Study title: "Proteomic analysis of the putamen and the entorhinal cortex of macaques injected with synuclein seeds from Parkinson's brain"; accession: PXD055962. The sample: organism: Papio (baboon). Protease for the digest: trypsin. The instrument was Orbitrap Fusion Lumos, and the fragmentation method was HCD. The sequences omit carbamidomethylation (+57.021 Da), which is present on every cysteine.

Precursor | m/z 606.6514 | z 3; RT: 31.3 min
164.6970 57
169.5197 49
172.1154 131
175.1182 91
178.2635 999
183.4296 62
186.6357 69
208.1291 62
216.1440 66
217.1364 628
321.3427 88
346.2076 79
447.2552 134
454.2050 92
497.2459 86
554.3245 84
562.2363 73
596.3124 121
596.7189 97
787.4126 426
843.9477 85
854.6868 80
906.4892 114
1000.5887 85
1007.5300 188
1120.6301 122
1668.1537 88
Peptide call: MISQTHITASTTVTAQK (probable, 90%)
Mods: none | Formula: C76H132N22O27S | Mass error: -1.6 ppm | Intensity explained: 44% | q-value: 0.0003
Assignments: y3 +AQK at 346.2076, y4 +T at 447.2552, y9 at 906.4892, y10 +T at 1007.5300, y11 +I at 1120.6301, y15++ at 787.4126, y16++ +I at 843.9477, a2 at 217.1364, int(SQTH) at 454.2050